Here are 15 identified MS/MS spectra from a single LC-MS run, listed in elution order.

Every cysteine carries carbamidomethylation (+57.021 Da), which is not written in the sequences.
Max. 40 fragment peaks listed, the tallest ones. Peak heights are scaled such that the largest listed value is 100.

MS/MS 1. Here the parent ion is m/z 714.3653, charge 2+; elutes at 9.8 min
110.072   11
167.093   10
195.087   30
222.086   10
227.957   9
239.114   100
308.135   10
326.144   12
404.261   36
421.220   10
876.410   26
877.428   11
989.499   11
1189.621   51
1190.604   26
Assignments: y3 +TRK at 404.261, y7 at 876.410, y8 +I at 989.499, y10 +SL at 1189.621, b2 +TH at 239.114, b3 +S at 326.144, b3-H2O at 308.135, b4-H2O at 421.220, imm(H) at 110.072
Match: THSLINNEDTRK
Match confidence: 0.90
Elemental formula: C58H98N20O22; Precursor error: -0.3 ppm; Share of listed intensity explained: 74%; Protein's organism: Myxococcus xanthus

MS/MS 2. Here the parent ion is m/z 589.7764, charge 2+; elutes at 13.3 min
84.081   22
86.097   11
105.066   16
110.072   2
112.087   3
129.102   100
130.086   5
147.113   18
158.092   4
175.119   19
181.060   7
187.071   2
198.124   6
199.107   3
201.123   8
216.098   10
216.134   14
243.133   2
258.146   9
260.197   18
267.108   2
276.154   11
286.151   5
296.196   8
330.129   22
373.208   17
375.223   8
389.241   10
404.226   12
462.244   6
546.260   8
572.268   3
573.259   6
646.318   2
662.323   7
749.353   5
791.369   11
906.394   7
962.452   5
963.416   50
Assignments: y1 +R at 175.119, y3 +WT at 462.244, y5 +AE at 662.323, y6 +E at 791.369, y7 +D at 906.394, y8 +G at 963.416, y9^2 +K at 546.260, b2 +SK at 216.134, y1-NH3 at 158.092, b2-H2O at 198.124, b2-NH3 at 199.107, internal EAE at 330.129, imm(K-NH3) at 84.081, imm(R-NH3) at 112.087
Match: SKGDEAEWTR
Match confidence: 0.99
Elemental formula: C49H75N15O19; Precursor error: +1.6 ppm; Share of listed intensity explained: 37%; Protein's organism: Myxococcus xanthus

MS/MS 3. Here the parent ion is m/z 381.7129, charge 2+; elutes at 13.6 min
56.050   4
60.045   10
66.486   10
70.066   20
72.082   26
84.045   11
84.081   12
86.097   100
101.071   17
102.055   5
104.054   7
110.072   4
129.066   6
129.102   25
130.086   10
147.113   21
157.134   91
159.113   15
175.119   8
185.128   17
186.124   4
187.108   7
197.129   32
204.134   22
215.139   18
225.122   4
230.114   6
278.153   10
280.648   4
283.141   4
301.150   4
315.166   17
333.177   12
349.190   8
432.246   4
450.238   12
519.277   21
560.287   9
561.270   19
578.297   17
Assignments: y1 +K at 147.113, y2 +M at 278.153, y3 +A at 349.190, y4 +T at 450.238, y5 +Q at 578.297, b2 +AL at 185.128, y1-H2O at 129.102, y1-NH3 at 130.086, y5-H2O at 560.287, y5-NH3 at 561.270, y5-H2O^2 at 280.648, a2 at 157.134, internal QT at 230.114, internal QTA-H2O at 283.141, internal QTA at 301.150, imm(Q-NH3) at 84.045, imm(K-NH3) at 84.081, imm(L/I) at 86.097, imm(Q) at 101.071, imm(M) at 104.054
Match: ALQTAMK
Match confidence: 0.99
Elemental formula: C32H59N9O10S; Precursor error: +0.9 ppm; Share of listed intensity explained: 62%; Protein's organism: Myxococcus xanthus

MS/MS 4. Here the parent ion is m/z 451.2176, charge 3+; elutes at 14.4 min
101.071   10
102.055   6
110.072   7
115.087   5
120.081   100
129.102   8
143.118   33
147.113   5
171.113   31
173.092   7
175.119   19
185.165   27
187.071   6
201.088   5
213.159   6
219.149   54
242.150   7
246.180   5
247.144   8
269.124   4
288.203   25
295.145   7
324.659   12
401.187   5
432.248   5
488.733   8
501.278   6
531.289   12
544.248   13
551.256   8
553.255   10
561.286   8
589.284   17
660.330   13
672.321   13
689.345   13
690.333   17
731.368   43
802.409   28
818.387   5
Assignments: y1 +R at 175.119, y5 at 589.284, y5^2 at 295.145, y6 +T at 690.333, y7 +Q at 818.387, y9^2 +GT at 488.733, y10^2 +E at 553.255, b2 +FV at 247.144, y6-H2O at 672.321, y7-NH3^2 at 401.187, y10-H2O^2 at 544.248, a2 at 219.149, internal EG at 187.071, imm(Q) at 101.071, imm(E) at 102.055, imm(H) at 110.072, imm(F) at 120.081
Match: FVEGTQTHGGYR
Match confidence: 0.99
Elemental formula: C59H86N18O19; Precursor error: -0.5 ppm; Share of listed intensity explained: 49%; Protein's organism: Myxococcus xanthus

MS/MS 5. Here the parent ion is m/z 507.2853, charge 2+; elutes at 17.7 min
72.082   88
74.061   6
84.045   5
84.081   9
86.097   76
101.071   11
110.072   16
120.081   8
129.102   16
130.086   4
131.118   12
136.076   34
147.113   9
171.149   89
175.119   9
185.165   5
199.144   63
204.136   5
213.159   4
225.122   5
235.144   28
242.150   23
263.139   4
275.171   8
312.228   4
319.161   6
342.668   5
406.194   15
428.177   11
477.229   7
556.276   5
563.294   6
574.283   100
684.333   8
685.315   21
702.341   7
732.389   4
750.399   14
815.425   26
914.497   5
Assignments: y1 +K at 147.113, y3 +GD at 319.161, y4 +S at 406.194, y5 +A at 477.229, y6 +P at 574.283, y7 +Q at 702.341, y8 +I at 815.425, y9 +V at 914.497, b2 +VV at 199.144, b3 +I at 312.228, y1-H2O at 129.102, y1-NH3 at 130.086, y6-H2O at 556.276, y7-H2O at 684.333, y7-NH3 at 685.315, y7-H2O^2 at 342.668, a2 at 171.149, internal VI-CO at 185.165, internal VI at 213.159, internal IQ at 242.150, internal PASGD at 428.177, imm(V) at 72.082, imm(Q-NH3) at 84.045, imm(K-NH3) at 84.081, imm(L/I) at 86.097, imm(Q) at 101.071
Match: VVIQPASGDK
Match confidence: 0.99
Elemental formula: C44H76N12O15; Precursor error: +0.7 ppm; Share of listed intensity explained: 80%; Protein's organism: Myxococcus xanthus

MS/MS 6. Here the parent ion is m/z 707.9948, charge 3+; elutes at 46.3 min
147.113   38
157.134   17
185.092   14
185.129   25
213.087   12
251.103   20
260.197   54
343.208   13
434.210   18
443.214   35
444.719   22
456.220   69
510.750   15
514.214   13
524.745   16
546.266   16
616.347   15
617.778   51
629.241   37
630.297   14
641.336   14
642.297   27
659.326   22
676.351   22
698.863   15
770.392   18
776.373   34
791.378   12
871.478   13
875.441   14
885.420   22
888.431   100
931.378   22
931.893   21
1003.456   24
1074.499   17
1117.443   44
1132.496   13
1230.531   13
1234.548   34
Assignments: y1 +K at 147.113, y2 +I at 260.197, y6 at 676.351, y7 +D at 791.378, y8 +P at 888.431, y8^2 at 444.719, y9 +D at 1003.456, y10 +A at 1074.499, b4 at 456.220, b5 +W at 642.297, b6 +K at 770.392, b7 +D at 885.420, b7^2 at 443.214, b8^2 +Y at 524.745, b10 +AD at 1234.548, b10^2 at 617.778, b16^2 at 931.893, y6-NH3 at 659.326, b7-H2O^2 at 434.210, internal PS at 185.092, internal DP at 213.087, internal PDSVD at 514.214, internal PDSVDD at 629.241
Match: RPSDWKDYADPDSVDDIK
Match confidence: 0.99
Elemental formula: C92H136N24O34; Precursor error: -1.2 ppm; Share of listed intensity explained: 69%

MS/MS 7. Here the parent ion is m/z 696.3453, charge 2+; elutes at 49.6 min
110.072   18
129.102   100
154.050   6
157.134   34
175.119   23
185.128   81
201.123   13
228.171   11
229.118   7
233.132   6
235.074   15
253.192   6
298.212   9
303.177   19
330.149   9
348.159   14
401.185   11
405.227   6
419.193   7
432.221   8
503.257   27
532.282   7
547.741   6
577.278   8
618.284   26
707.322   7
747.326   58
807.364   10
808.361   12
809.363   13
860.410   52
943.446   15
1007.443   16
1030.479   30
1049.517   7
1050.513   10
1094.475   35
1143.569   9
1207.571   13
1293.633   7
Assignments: y1 +R at 175.119, y2 +Q at 303.177, y3 +E at 432.221, y4 +A at 503.257, y5 +D at 618.284, y6 +E at 747.326, y7 +I at 860.410, y8 +M[Oxidation] at 1007.443, y9 +S at 1094.475, y9^2 at 547.741, y10 +L at 1207.571, b2 +IA at 185.128, b3 +L at 298.212, b5 +SM[Oxidation] at 532.282, y8-CH4SO at 943.446, y9-CH4SO at 1030.479, y10-CH4SO at 1143.569, a2 at 157.134, internal LS at 201.123, internal SM[Oxidation] at 235.074, internal LSM[Oxidation]-H2O at 330.149, internal LSM[Oxidation] at 348.159, internal ALSM[Oxidation] at 419.193
Match: IALSM[Oxidation]IEDAEQR
Match confidence: 0.99
Elemental formula: C57H98N16O22S; Precursor error: -0.1 ppm; Share of listed intensity explained: 68%; Protein's organism: Myxococcus xanthus

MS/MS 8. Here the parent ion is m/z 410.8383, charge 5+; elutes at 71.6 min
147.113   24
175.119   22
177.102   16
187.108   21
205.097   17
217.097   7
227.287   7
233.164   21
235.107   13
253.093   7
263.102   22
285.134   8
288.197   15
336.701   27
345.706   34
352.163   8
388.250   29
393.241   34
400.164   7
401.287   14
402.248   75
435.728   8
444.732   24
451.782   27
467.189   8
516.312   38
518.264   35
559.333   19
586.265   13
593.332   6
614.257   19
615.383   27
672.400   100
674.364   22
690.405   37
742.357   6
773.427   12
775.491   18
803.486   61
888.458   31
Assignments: y1 +K at 147.113, y4 +HFK at 559.333, y5 +D at 674.364, y6 +V at 773.427, y7 +D at 888.458, y7^2 at 444.732, y8^2 +F at 518.264, b6 at 690.405, b6^2 at 345.706, b7 +L at 803.486, b7^2 at 402.248, b8^2 +V at 451.782, y7-H2O^2 at 435.728, b6-H2O at 672.400, b6-H2O^2 at 336.701, a7 at 775.491, internal FD-CO at 235.107, internal DH at 253.093, internal FD at 263.102, internal HF at 285.134, internal VDH at 352.163, internal DHF at 400.164, internal DVDH at 467.189
Match: HRVPLSLVLFDVDHFKK
Match confidence: 0.99
Elemental formula: C97H152N26O23; Precursor error: +1.3 ppm; Share of listed intensity explained: 67%; Protein's organism: Myxococcus xanthus

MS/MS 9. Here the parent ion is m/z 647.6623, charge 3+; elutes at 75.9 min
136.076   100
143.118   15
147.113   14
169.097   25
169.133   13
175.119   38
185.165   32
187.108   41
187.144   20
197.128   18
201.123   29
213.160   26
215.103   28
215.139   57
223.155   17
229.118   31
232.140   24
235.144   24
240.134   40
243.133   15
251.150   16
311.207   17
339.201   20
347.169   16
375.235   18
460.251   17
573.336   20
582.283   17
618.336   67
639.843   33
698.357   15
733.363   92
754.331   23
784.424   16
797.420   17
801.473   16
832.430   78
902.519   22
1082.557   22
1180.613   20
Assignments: y1 +R at 175.119, y3 +LS at 375.235, y6 +HEG at 698.357, y7 +V at 797.420, y10 +DAV at 1082.557, y12^2 +PV at 639.843, b2 +DV at 215.103, a2 at 187.108, imm(Y) at 136.076
Match: DVYVADPVDAVVHEGLSR
Match confidence: 0.90
Competing matches: EIPAAVGGEDGIVDGWTVR (confidence 0.05)
Elemental formula: C85H133N23O29; Precursor error: +0.6 ppm; Share of listed intensity explained: 27%; Protein's organism: Myxococcus xanthus

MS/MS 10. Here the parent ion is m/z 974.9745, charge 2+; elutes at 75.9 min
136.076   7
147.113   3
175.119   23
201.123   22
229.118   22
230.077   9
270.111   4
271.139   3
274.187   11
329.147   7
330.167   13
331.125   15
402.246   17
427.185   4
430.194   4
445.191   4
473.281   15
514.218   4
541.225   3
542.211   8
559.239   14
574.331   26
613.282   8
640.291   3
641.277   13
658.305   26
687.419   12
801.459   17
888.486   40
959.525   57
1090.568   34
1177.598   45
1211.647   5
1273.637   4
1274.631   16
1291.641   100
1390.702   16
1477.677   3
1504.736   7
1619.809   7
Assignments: y1 +R at 175.119, y2 +V at 274.187, y3 +Q at 402.246, y4 +A at 473.281, y5 +T at 574.331, y6 +L at 687.419, y7 +N at 801.459, y8 +S at 888.486, y9 +A at 959.525, y10 +M at 1090.568, y11 +S at 1177.598, y12 +N at 1291.641, y13 +V at 1390.702, y14 +N at 1504.736, b2 +DL at 229.118, b3 +T at 330.167, b4 +D at 445.191, b5 +N at 559.239, b6 +V at 658.305, y12-H2O at 1273.637, y12-NH3 at 1274.631, b4-H2O at 427.185, b5-H2O at 541.225, b5-NH3 at 542.211, b6-H2O at 640.291, b6-NH3 at 641.277, a2 at 201.123, internal DN at 230.077, internal DNV at 329.147, internal TDN at 331.125, internal TDNV at 430.194
Match: DLTDNVNSMASNLTAQVR
Match confidence: 0.99
Elemental formula: C78H133N25O31S; Precursor error: +1.3 ppm; Share of listed intensity explained: 93%

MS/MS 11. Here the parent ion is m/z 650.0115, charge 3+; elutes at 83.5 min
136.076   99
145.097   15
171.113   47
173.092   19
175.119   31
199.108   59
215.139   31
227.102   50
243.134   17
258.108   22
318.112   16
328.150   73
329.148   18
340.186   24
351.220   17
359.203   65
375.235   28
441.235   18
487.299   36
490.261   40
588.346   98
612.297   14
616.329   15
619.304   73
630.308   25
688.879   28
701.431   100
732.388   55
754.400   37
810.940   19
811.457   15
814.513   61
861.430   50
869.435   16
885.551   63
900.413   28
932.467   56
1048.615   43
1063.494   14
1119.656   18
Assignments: y1 +R at 175.119, y3 +PS at 359.203, y4 +K at 487.299, y5 +T at 588.346, y6 +L at 701.431, y6^2 at 351.220, y7 +I at 814.513, y8 +A at 885.551, y9 +Y at 1048.615, y10 +A at 1119.656, y13^2 +ADA at 688.879, y14^2 +M at 754.400, y15^2 +I at 810.940, y17^3 +PE at 616.329, b2 +TP at 199.108, b3 +E at 328.150, b4 +I at 441.235, b9 at 900.413, a2 at 171.113, internal LT at 215.139, internal PE at 227.102, internal EI at 243.134, internal ADA at 258.108, internal MAD at 318.112, internal ADAA at 329.148, internal PEI at 340.186, imm(Y) at 136.076
Match: TPEIMADAAYAILTKPSR
Match confidence: 0.99
Elemental formula: C86H142N22O27S; Precursor error: -0.5 ppm; Share of listed intensity explained: 73%; Protein's organism: Myxococcus xanthus
Looks chimeric with: TATEQVVASMAEIEDVTR/3 at m/z 650.65, with b2 at 173.092, y3 at 375.235, y4 at 490.261, y5 at 619.304, b6 at 630.308, y6 at 732.388, y7 at 861.430, y8 at 932.467

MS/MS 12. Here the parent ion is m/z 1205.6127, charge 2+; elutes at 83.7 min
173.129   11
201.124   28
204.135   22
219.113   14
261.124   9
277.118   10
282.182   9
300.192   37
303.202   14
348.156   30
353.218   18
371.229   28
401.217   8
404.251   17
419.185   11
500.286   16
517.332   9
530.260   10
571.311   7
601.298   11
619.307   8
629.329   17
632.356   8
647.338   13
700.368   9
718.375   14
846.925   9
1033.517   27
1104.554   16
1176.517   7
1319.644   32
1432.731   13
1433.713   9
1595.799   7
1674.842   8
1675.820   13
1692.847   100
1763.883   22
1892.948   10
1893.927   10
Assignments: y2 +GK at 204.135, y3 +V at 303.202, y4 +T at 404.251, y5 +L at 517.332, y6 +D at 632.356, y10 at 1033.517, y11 +A at 1104.554, y13 +NT at 1319.644, y14 +I at 1432.731, y15 +Y at 1595.799, y16 +P at 1692.847, y16^2 at 846.925, y17 +A at 1763.883, b2 +SL at 201.124, b3 +V at 300.192, b4 +A at 371.229, b6 +FE at 647.338, b7 +A at 718.375, y16-H2O at 1674.842, y16-NH3 at 1675.820, b3-H2O at 282.182, b4-H2O at 353.218, b5-H2O at 500.286, b6-H2O at 629.329, b7-H2O at 700.368, a2 at 173.129, internal AF at 219.113, internal PY at 261.124, internal FE at 277.118, internal AFE at 348.156
Match: SLVAFEAPYINTAGSQEDLTVGK
Match confidence: 0.99
Elemental formula: C107H168N26O37; Precursor error: +1.9 ppm; Share of listed intensity explained: 86%; Protein's organism: Myxococcus xanthus

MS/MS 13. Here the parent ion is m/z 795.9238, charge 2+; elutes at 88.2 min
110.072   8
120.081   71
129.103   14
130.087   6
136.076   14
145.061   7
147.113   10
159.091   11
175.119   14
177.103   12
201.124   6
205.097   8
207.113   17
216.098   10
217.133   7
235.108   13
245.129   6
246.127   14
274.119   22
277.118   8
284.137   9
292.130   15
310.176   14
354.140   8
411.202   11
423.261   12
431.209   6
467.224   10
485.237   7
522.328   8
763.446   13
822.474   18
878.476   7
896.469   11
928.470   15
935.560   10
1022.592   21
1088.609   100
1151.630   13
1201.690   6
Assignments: y1 +R at 175.119, y6 at 763.446, y7 +D at 878.476, y9 +PL at 1088.609, y10 +L at 1201.690, b2 +SG at 145.061, b3 +A at 216.098, b6-H2O at 485.237, internal SL at 201.124, imm(F) at 120.081
Match: SGASSLPLDFQLISR
Match confidence: 0.90
Elemental formula: C70H115N19O23; Precursor error: -5.2 ppm; Share of listed intensity explained: 41%; Protein's organism: Myxococcus xanthus
Looks chimeric with: FSGFESLSNVVLYK/2 at m/z 795.41, with y1 at 147.113, b2 at 235.108, b3 at 292.130, y2 at 310.176, y3 at 423.261, y4 at 522.328, y7 at 822.474, y8 at 935.560, y9 at 1022.592, y10 at 1151.630

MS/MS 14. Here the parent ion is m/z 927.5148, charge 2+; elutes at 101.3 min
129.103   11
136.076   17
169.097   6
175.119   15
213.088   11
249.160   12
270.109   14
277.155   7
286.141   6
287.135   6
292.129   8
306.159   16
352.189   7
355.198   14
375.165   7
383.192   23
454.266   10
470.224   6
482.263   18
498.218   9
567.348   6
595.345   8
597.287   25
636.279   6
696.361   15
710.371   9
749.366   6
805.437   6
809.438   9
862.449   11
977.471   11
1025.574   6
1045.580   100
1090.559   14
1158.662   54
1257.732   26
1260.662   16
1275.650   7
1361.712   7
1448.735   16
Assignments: y1 +R at 175.119, y8 at 1045.580, y9 +L at 1158.662, y10 +V at 1257.732, b6 at 597.287, b7 +V at 696.361, b8 +L at 809.438, internal DP at 213.088, internal YL-CO at 249.160, internal PDG at 270.109, internal YL at 277.155, internal DGL at 286.141, internal PDGL at 383.192, internal PDGLV at 482.263, internal PDGLVL at 595.345, imm(Y) at 136.076
Match: VDPDGLVLPYLQQLQR
Match confidence: 0.90
Elemental formula: C84H136N22O25; Precursor error: +5.6 ppm; Share of listed intensity explained: 62%; Protein's organism: Myxococcus xanthus

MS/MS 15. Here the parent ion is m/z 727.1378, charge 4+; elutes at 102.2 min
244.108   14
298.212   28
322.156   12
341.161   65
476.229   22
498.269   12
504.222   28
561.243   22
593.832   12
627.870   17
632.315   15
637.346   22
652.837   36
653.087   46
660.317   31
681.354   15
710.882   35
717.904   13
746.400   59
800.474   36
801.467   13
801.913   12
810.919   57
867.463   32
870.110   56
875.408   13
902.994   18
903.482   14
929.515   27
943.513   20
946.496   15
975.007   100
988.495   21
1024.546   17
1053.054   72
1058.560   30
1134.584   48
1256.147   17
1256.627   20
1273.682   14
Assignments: y8 at 800.474, y9 +E at 929.515, y10 +E at 1058.560, y11^2 +K at 593.832, y12 +S at 1273.682, y12^2 at 637.346, y13^2 +F at 710.882, y14^2 +A at 746.400, y15^2 +E at 810.919, y16^2 +L at 867.463, y18^2 +SA at 946.496, y19^2 +G at 975.007, y20^2 +V at 1024.546, y21^2 +G at 1053.054, y22^2 +Y at 1134.584, y24^2 +GW at 1256.147, y25^3 +P at 870.110, y25^4 at 652.837, b3 +AIL at 298.212, y15-H2O^2 at 801.913, internal GW at 244.108, internal PGW at 341.161, internal PGWY at 504.222, internal PGWYG at 561.243, internal PGWYGV at 660.317, y25^4+i at 653.087
Match: AILPGWYGVGSALEAFSKEEGGAAQLKR
Match confidence: 0.99
Elemental formula: C132H205N35O39; Precursor error: +3.0 ppm; Share of listed intensity explained: 81%; Protein's organism: Myxococcus xanthus

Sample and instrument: Taxonomy: Myxococcus xanthus DK 1622. The study asks how PilY1 and four minor pilins contribute to type IVa pilus extension in Myxococcus xanthus. Label-free proteomics was used on whole-cell extracts of cells grown on CTT agar and on pull-downs of tagged PilY1.3 or PilW3 against tagged GFP controls, to find interaction partners within the pilus machine. Recorded for this sample: strain: DK1622 derivative. The peptides result from digestion with trypsin. Tandem mass spectra were obtained on Q Exactive.